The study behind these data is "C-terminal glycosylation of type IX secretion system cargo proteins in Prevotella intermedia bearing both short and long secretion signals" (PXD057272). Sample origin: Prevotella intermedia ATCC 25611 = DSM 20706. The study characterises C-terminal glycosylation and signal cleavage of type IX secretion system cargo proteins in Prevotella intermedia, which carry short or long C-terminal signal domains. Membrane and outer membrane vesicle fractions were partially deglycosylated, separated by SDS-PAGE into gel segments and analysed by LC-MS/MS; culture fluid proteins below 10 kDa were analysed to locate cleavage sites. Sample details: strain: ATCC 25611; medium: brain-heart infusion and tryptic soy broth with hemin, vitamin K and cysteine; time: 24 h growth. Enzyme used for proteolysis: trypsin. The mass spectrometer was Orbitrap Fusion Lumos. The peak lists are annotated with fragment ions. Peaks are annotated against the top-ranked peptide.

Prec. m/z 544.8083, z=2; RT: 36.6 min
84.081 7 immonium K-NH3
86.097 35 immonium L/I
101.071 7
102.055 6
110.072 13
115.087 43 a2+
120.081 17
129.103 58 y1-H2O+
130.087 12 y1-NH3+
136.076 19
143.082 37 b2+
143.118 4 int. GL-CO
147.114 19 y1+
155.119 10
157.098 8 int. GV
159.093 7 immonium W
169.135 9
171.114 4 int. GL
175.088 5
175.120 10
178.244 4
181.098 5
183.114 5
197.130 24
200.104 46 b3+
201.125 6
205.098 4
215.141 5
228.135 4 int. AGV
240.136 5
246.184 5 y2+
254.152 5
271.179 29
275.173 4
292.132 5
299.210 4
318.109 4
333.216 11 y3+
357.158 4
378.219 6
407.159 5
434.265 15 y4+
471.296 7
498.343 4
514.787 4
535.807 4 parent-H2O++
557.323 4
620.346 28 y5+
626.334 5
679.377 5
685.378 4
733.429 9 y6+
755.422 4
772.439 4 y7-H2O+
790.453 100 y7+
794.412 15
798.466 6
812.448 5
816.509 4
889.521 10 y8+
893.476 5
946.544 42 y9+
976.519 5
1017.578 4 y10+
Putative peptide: AAGVGLWTSVK [very high]
Matched intensity: 64%
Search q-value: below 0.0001
Order not shown by the fragments: none